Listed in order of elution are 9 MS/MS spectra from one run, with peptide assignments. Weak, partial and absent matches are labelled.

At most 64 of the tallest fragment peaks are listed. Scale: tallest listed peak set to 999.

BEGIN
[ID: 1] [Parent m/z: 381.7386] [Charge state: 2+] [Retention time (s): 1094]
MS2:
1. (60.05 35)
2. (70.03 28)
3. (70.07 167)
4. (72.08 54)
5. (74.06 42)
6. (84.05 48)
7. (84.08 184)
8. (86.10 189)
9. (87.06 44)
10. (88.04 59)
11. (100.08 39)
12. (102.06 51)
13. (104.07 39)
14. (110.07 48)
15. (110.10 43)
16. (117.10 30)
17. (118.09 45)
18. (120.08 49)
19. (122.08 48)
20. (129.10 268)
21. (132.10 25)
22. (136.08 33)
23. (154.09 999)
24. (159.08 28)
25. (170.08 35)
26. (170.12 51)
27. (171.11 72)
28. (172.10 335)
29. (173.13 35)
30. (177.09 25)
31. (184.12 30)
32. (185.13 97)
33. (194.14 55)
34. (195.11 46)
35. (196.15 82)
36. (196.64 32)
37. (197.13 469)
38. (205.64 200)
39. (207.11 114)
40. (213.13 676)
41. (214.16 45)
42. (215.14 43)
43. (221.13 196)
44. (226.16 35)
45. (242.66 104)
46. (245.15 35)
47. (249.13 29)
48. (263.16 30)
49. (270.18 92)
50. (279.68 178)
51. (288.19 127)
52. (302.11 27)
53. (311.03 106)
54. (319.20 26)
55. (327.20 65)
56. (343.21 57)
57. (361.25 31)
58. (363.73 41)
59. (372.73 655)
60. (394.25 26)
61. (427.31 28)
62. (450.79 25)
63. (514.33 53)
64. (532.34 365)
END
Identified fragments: no ion series assigned
Interpretation: unknown

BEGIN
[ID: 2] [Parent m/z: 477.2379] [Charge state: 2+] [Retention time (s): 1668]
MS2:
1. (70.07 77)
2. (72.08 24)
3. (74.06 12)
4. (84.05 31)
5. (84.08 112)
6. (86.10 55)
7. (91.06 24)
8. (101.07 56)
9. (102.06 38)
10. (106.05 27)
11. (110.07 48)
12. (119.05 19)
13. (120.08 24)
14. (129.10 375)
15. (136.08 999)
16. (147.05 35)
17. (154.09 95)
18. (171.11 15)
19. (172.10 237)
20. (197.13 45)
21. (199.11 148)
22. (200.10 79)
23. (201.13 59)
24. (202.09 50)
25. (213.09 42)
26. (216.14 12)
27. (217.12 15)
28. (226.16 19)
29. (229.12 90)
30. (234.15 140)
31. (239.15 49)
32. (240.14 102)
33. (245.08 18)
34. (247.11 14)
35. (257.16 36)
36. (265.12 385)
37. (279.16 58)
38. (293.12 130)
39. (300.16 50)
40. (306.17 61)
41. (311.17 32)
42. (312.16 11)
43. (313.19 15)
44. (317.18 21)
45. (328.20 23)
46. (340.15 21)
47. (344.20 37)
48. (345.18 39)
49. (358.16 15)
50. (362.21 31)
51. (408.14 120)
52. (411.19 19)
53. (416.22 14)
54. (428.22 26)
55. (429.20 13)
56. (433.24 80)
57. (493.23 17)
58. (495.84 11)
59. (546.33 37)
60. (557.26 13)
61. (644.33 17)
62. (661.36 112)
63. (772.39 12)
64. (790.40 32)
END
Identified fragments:
imm(E-H2O): 84.05
imm(K-NH3): 84.08
imm(L/I): 86.10
imm(Q): 101.07
imm(E): 102.06
y1: 106.05
imm(Y): 136.08
int. AQ: 200.10
int. DI-CO: 201.13
y2-H2O: 216.14
int. DI: 229.12
y2: 234.15
int. ED: 245.08
int. QK: 257.16
a2: 265.12
b2: 293.12
int. DIA: 300.16
int. IAQ: 313.19
int. AQK: 328.20
int. EDI-H2O: 340.15
y3-H2O: 344.20
y3-NH3: 345.18
int. EDI: 358.16
y3: 362.21
b3: 408.14
y4-NH3: 416.22
int. DIAQ: 428.22
int. EDIA: 429.20
y4: 433.24
y5: 546.33
y6-NH3: 644.33
y6: 661.36
y7-H2O: 772.39
y7: 790.40
Interpretation: YEDIAQKS
Confidence: 99%
Not ruled out: n/a
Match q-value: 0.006
Order not shown by the fragments: none

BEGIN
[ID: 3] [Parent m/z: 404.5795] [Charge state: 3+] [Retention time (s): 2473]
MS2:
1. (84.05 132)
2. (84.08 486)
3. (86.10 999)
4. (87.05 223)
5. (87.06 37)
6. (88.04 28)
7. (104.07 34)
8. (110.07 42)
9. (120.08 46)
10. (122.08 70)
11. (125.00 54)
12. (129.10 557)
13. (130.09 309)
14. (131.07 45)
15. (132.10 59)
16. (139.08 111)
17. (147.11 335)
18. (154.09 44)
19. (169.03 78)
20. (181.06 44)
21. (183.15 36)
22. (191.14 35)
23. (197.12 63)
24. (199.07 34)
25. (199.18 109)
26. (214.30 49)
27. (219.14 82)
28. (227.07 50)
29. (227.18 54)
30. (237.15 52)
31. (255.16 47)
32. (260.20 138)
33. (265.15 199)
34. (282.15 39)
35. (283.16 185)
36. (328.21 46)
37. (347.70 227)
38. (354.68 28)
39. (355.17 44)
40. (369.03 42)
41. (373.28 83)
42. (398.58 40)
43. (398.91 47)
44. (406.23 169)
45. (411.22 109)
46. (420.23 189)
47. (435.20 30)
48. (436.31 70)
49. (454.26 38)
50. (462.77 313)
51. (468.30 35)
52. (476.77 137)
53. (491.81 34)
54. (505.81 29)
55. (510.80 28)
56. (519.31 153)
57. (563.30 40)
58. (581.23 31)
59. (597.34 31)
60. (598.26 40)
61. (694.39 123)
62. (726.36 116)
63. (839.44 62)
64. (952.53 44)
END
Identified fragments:
a1: 84.05
imm(K-NH3): 84.08
imm(L/I): 86.10
imm(N): 87.06
imm(D): 88.04
y1-H2O: 129.10
y1-NH3: 130.09
y1: 147.11
a2: 199.07
int. II-CO: 199.18
b2: 227.07
int. II: 227.18
y2: 260.20
b6-H2O++: 354.68
b6-NH3++: 355.17
y3: 373.28
parent-H2O+++: 398.58
parent-NH3+++: 398.91
b7-H2O++: 411.22
b7++: 420.23
y7++: 436.31
b8++: 476.77
b5-NH3: 581.23
b5: 598.26
b6: 726.36
b7: 839.44
b8: 952.53
Interpretation: [Gln->pyro-Glu]-QDNTRKIIIK
Confidence: 98%
Not ruled out: n/a
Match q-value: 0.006
Order not shown by the fragments: Q1-D2, T4-R5

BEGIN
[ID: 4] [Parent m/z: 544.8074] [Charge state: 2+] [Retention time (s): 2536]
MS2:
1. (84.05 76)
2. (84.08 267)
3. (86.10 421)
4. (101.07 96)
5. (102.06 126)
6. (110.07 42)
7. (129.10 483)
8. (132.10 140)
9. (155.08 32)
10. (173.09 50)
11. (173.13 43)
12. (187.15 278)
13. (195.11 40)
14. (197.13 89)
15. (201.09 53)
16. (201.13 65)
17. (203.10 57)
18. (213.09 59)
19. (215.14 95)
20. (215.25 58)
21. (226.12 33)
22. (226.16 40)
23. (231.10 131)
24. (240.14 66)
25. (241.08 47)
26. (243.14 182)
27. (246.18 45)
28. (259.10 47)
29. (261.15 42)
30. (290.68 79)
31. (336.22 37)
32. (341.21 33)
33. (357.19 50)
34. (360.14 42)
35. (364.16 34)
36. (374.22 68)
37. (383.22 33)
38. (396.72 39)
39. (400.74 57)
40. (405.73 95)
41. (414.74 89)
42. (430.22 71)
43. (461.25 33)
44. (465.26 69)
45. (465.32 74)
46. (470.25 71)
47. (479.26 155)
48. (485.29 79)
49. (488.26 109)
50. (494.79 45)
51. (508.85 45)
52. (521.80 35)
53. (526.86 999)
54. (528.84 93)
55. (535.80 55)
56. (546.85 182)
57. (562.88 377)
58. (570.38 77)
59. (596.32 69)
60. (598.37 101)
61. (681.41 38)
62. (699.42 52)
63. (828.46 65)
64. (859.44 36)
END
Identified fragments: no ion series assigned
Interpretation: no confident match

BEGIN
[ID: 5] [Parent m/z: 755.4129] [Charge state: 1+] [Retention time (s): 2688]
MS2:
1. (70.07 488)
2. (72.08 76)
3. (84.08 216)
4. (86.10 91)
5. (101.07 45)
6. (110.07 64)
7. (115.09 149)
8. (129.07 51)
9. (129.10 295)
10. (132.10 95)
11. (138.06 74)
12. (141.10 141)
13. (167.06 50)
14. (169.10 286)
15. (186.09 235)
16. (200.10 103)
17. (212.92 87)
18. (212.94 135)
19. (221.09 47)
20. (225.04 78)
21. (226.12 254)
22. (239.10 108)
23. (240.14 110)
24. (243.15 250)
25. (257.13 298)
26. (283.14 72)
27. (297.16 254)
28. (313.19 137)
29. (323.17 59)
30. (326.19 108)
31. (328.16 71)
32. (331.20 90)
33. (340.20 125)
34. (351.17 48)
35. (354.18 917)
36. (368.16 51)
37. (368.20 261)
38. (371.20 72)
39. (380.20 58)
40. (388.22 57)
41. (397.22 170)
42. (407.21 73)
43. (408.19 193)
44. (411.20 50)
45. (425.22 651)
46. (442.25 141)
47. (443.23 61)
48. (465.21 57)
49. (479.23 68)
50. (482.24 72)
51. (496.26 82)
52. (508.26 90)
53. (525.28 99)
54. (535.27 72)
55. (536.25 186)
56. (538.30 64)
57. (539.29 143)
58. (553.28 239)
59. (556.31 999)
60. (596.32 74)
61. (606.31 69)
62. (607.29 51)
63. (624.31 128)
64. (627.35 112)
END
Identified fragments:
imm(P): 70.07
imm(L/I): 86.10
a2: 101.07
b2: 129.07
y1: 132.10
int. AP-CO: 141.10
int. AP: 169.10
int. GQ: 186.09
b3: 200.10
int. GAP: 226.12
int. APA: 240.14
int. AGQ: 257.13
b4: 297.16
y3-H2O: 313.19
int. AGQA: 328.16
y3: 331.20
a5: 340.20
int. PAGQ: 354.18
b5: 368.20
y4-NH3: 371.20
y4: 388.22
a6: 397.22
b6-H2O: 407.21
b6: 425.22
a7: 525.28
b7-H2O: 535.27
b7-NH3: 536.25
y6-NH3: 539.29
b7: 553.28
y6: 556.31
a8: 596.32
b8-H2O: 606.31
b8-NH3: 607.29
b8: 624.31
y7: 627.35
Interpretation: AGAPAGQAL
Confidence: 85%
Not ruled out: QAPQQAL - 10%
Another sequence also explains some of the peaks.
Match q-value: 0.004
Order not shown by the fragments: A1-G2

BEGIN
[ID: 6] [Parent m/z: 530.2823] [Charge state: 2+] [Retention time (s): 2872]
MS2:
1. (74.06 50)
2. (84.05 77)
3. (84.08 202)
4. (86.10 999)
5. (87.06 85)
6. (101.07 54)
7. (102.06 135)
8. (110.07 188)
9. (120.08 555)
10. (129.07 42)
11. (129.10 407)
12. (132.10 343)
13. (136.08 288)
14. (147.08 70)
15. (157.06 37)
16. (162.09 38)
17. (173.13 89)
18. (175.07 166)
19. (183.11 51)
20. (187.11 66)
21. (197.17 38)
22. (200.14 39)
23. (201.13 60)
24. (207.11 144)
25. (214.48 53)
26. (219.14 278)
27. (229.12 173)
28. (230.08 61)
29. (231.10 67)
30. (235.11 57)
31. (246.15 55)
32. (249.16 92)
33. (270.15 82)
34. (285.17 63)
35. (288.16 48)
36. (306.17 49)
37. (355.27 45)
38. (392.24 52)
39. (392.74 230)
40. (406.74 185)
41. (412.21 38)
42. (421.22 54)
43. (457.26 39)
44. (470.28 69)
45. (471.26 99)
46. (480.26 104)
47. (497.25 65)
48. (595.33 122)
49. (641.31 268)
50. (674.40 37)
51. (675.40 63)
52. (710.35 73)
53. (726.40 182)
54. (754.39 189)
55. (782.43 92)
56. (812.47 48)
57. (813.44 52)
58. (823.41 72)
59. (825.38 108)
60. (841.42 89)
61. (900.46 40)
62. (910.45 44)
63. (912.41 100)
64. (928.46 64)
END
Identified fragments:
imm(Q-NH3): 84.05
imm(L/I): 86.10
imm(Q): 101.07
y1: 132.10
y2-H2O: 201.13
y2: 219.14
b2: 285.17
y3-H2O: 288.16
y3: 306.17
b8-H2O++: 412.21
b8++: 421.22
b4: 497.25
b6: 641.31
a7: 726.40
b7: 754.39
b8-H2O: 823.41
b8: 841.42
a9: 900.46
b9-H2O: 910.45
b9: 928.46
Interpretation: RQPDSGISSI
Confidence: 95%
Not ruled out: n/a
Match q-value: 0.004
Order not shown by the fragments: R1-Q2, P3-D4, S5-G6

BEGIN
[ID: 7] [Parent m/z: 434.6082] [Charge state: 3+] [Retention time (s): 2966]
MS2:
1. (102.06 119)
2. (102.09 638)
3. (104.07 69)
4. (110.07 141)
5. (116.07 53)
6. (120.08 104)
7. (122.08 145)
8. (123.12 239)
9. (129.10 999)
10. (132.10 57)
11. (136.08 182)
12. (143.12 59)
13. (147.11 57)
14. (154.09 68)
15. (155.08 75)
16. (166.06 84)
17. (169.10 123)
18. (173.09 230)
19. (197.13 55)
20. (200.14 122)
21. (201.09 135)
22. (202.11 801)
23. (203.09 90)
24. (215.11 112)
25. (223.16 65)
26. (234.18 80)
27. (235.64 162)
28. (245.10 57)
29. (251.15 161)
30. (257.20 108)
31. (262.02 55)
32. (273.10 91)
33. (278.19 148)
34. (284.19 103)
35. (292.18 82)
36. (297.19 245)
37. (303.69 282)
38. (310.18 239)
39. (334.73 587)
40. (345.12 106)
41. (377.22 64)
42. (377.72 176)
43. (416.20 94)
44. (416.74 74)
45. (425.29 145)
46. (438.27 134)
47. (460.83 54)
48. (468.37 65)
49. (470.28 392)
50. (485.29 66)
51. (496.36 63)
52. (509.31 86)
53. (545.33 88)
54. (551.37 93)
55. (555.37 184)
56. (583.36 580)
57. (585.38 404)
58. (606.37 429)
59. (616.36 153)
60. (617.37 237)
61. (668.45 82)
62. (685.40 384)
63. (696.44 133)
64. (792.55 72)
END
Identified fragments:
imm(E): 102.06
imm(Y): 136.08
a2: 173.09
b2: 201.09
b4++: 235.64
b5++: 292.18
int. PAK: 297.19
y5++: 303.69
y2: 310.18
int. PAKK: 425.29
y3: 438.27
b4: 470.28
int. IRII: 496.36
y4: 509.31
y9++: 551.37
a5: 555.37
b5: 583.36
y5: 606.37
a6: 668.45
b6: 696.44
Interpretation: AEIRIIPAKKY
Confidence: 98%
Not ruled out: n/a
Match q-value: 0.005
Order not shown by the fragments: A1-E2, I3-R4, K10-Y11

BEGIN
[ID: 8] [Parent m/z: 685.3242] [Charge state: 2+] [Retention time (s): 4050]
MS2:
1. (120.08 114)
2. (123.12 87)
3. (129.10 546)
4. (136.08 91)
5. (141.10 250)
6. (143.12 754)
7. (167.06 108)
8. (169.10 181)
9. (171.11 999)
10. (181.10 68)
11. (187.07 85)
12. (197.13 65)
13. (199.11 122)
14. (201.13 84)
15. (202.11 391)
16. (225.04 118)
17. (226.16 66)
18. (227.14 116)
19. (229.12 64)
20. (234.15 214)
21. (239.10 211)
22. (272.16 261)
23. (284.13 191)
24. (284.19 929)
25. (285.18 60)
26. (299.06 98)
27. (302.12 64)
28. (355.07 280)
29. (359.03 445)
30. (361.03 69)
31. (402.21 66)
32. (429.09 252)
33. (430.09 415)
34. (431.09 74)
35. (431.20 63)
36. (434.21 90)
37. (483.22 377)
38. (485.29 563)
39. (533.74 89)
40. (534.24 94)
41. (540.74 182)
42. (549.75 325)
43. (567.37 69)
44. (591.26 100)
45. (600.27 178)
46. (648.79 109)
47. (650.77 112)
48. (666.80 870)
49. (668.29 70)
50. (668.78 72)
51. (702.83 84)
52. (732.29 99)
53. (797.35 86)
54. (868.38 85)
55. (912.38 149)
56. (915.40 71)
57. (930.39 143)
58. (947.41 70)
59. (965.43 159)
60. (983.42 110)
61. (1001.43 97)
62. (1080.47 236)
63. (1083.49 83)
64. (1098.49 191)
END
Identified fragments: no ion series assigned
Interpretation: unknown

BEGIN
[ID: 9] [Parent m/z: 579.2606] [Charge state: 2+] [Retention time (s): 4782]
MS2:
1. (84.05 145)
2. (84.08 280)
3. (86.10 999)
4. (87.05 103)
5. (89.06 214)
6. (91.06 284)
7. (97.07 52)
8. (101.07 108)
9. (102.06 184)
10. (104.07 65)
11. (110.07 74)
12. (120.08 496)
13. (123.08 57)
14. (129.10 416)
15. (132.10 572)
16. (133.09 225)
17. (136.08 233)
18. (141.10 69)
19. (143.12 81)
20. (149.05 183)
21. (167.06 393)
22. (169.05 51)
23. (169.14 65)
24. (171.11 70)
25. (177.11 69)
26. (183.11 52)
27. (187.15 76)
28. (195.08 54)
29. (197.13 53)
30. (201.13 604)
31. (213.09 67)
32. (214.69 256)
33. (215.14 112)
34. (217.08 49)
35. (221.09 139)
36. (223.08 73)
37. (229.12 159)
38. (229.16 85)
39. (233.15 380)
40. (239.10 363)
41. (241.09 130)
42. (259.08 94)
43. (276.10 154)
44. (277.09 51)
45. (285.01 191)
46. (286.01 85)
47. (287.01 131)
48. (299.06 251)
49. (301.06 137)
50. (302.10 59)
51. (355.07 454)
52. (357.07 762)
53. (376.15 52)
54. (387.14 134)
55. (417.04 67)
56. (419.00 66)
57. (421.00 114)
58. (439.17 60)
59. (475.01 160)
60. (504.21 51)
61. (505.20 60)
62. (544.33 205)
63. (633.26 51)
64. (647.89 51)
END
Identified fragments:
imm(E-H2O): 84.05
imm(L/I): 86.10
imm(Q): 101.07
imm(E): 102.06
y1: 132.10
imm(Y): 136.08
a2: 201.13
y2-H2O: 215.14
b2: 229.12
y2: 233.15
int. M[Oxidation]QY: 439.17
b4: 505.20
b5: 633.26
Interpretation: DLEM[Oxidation]QYETL
Confidence: 85%
Not ruled out: n/a
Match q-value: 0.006
Order not shown by the fragments: D1-L2, E3-M4, Y6-E7

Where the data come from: Organism of origin: Homo sapiens. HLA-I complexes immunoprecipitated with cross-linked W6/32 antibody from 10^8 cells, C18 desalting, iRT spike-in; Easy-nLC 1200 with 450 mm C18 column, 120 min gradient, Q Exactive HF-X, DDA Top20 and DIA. Measurement was carried out with no protease digestion. Fragmentation was carried out by HCD.